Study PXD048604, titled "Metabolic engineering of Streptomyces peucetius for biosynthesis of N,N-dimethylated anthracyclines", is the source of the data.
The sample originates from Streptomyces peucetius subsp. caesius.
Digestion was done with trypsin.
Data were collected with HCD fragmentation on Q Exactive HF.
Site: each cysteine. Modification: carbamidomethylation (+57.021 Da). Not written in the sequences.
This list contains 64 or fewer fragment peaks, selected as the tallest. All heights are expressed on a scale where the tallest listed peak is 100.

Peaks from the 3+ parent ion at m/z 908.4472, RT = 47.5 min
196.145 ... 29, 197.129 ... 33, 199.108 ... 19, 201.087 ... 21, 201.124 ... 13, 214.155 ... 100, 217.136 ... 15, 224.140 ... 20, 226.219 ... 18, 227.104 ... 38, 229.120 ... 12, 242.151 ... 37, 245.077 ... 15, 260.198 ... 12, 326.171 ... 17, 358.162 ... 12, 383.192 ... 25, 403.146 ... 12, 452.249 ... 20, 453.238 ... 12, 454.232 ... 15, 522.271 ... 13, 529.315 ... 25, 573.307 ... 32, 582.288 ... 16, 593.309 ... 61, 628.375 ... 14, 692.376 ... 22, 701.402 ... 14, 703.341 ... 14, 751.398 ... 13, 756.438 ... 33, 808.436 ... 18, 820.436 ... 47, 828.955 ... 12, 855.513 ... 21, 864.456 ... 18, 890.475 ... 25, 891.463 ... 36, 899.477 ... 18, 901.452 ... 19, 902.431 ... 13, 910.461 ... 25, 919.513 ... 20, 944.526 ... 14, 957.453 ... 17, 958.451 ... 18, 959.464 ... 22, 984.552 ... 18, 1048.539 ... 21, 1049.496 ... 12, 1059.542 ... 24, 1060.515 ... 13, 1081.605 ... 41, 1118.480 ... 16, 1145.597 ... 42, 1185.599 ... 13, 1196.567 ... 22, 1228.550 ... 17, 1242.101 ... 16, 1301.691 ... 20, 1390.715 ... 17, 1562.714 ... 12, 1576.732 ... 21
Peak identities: 522.27 (y4), 593.31 (y5), 692.38 (y6), 820.44 (y7), 919.51 (y8), 1048.54 (y9), 1145.60 (y10), 573.31 (y10++), 1390.72 (y13), 910.46 (y17++), 242.15 (b2), 628.38 (y6-CH4SO), 756.44 (y7-CH4SO), 984.55 (y9-CH4SO), 1081.61 (y10-CH4SO), 901.45 (y17-H2O++), 224.14 (b2-H2O), 452.25 (b4-H2O), 453.24 (b4-NH3), 582.29 (b5-NH3), 214.16 (a2), 902.43 (parent-H2O+++), 326.17 (internal PEV), 358.16 (internal IDE), 403.15 (internal EGDT), 454.23 (internal PEVQ)
Possible identities:
#1 QIIDEFGTKEGDTGSPEVQVAM[Oxidation]LSR (prob. 90%)
Mods: oxidation on M22
Elemental formula: C115H187N31O43S
Bonds covered: 10 of 24
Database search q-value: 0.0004
Protein: Small ribosomal subunit protein uS15 (rpsO, A0ABY6ICN3)
Position in protein: 10-34
Organism: Streptomyces peucetius
Observed mass: 2722.320 Da
Order taken from the database: Q1-I2, I3-T8, K9-D12, T13-S15, M22-R25